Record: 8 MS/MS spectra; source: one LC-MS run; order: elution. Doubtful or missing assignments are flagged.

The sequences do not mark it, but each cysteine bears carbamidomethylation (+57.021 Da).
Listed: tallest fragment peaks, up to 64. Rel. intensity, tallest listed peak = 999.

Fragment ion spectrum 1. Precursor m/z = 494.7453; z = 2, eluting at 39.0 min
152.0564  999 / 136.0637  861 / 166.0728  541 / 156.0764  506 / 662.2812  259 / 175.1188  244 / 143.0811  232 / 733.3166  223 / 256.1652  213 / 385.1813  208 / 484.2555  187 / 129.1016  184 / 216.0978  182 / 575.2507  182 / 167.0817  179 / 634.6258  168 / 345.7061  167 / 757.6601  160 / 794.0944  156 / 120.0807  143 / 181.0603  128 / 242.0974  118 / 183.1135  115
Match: unidentified
Neutral mass: 987.476 Da

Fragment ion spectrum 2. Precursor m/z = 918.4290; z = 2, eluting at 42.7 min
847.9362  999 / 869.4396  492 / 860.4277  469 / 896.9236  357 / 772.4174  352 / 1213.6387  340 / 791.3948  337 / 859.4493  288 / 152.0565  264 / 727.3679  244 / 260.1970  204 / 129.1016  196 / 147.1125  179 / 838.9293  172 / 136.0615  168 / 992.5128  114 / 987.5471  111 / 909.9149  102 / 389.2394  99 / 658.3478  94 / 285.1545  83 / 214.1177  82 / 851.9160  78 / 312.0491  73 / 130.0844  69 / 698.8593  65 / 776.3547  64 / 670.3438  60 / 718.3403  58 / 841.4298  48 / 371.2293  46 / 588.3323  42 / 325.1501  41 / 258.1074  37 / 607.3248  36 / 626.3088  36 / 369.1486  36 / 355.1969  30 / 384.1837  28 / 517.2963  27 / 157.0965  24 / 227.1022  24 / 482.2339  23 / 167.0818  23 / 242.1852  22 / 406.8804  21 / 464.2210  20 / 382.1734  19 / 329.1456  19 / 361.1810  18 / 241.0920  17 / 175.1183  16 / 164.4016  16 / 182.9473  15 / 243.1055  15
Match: no reliable match
Neutral mass: 1834.843 Da

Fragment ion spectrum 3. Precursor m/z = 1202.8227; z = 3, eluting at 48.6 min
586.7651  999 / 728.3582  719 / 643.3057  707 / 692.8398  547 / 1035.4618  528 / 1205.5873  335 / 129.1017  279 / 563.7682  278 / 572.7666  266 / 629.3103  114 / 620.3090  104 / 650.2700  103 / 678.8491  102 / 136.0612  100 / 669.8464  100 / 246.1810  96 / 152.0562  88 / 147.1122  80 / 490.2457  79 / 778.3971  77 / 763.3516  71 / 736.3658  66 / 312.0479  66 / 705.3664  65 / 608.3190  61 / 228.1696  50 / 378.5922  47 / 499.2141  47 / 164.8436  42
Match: unidentified
Neutral mass: 3605.446 Da

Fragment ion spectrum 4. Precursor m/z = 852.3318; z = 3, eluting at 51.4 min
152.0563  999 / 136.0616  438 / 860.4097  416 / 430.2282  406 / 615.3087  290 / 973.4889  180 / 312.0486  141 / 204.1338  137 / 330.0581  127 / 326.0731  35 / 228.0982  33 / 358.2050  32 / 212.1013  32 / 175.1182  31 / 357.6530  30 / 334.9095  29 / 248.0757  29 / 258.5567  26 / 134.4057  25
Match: TGS[Phospho]PSSSASACS[Phospho]PGGMLSSAGGAPEGK
Certainty: less likely, 30%
Competing matches: TGS[Phospho]PSSSAS[Phospho]ACSPGGMLSSAGGAPEGK (less likely, 5%); other (more likely than not, 65%)
Too few site-determining ions to place the modification firmly.
Neutral mass: 2553.974 Da
Fragment matches for the first candidate: 204.1338: y2; 212.1013: PGG internal; 228.0982: b3-98; 326.0731: b3; 430.2282: y4; 615.3087: y7; 860.4097: y10; 973.4889: y11

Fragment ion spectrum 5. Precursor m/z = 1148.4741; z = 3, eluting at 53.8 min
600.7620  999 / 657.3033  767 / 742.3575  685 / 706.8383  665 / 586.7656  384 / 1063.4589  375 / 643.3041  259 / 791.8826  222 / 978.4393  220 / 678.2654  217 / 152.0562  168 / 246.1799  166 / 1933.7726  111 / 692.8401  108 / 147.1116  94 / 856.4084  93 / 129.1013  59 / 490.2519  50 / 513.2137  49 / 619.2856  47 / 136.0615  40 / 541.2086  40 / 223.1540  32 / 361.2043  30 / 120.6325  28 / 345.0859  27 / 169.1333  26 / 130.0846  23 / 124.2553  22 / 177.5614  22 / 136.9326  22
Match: no peptide assigned
Neutral mass: 3442.400 Da

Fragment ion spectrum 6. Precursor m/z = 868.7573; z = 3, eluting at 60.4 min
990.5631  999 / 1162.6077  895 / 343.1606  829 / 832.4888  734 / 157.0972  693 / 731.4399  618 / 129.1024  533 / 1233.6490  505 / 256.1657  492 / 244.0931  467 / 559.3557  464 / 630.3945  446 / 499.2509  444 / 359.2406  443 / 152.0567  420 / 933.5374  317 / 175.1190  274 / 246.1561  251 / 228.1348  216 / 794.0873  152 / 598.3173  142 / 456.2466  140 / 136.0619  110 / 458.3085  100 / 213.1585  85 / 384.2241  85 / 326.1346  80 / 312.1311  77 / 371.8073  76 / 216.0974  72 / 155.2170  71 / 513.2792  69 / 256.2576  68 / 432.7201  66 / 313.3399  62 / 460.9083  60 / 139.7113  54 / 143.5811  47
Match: no peptide assigned
Neutral mass: 2603.250 Da

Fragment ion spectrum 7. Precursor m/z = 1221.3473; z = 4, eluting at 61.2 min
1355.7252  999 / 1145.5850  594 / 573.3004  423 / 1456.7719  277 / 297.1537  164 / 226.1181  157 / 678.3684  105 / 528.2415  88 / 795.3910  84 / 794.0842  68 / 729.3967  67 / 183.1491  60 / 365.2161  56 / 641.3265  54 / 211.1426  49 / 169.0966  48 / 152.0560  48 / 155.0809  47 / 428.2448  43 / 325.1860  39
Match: unidentified
Neutral mass: 4881.360 Da

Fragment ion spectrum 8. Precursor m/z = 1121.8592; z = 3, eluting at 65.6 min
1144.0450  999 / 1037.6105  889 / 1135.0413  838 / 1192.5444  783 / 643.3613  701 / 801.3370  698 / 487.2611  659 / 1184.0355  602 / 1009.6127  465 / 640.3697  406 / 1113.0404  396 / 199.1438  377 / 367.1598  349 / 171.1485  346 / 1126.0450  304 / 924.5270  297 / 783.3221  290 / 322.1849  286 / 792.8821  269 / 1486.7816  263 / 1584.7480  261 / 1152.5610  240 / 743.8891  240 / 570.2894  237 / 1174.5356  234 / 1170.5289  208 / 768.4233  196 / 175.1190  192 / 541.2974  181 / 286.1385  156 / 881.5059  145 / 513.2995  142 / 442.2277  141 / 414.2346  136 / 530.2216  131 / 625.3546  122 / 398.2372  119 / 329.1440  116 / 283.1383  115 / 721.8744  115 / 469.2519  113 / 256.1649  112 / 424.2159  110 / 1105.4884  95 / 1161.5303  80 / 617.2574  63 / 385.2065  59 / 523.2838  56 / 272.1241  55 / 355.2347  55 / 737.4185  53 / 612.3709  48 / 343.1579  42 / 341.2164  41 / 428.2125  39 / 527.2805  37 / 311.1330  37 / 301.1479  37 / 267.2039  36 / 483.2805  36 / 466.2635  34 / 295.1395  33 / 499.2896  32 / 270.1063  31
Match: unknown
Neutral mass: 3362.556 Da

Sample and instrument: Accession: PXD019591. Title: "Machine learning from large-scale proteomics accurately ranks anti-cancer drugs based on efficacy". Sample source (organism): Homo sapiens. Recorded for this sample: material: cancer cell line. enzyme=trypsin. The measurements were made on Q Exactive Plus.